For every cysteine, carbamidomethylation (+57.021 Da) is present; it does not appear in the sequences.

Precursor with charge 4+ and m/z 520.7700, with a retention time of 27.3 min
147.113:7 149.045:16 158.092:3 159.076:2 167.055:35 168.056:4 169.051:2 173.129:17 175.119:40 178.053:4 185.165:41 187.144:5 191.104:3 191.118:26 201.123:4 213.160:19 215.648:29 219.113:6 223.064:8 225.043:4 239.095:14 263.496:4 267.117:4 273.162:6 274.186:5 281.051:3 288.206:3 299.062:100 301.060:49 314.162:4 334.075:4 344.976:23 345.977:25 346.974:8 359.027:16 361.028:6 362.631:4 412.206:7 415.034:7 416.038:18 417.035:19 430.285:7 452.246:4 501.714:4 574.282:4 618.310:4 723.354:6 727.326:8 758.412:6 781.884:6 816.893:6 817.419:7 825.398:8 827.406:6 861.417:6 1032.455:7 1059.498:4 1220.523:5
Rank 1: LVFASTGPVNRDYDDVRR, probability 0.90
Modified residues: none | Elemental formula: C90H142N28O29 | Error: +0.5 ppm | Bonds covered: 8 of 17 | Observed mass: 2079.051 Da | Residues the ladder does not order: L1-V2, T6-D12, Y13-D14, V16-R17
Peak annotations: 175.119 y(1), 430.285 y(3), 215.648 y(3)^2, 273.162 y(4)^2, 412.206 y(6)^2, 781.884 y(13)^2, 825.398 y(14)^2, 574.282 y(15)^3, 213.160 b(2), 158.092 y(1)-NH3, 816.893 b(15)-H2O^2, 185.165 a(2)

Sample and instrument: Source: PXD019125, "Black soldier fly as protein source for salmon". The sample was prepared from Salmo salar. Conditions of this sample: material: skin mucus; time: 7 weeks of feeding. Proteins were subjected to digestion with trypsin. Instrument: Q Exactive; fragmentation: HCD.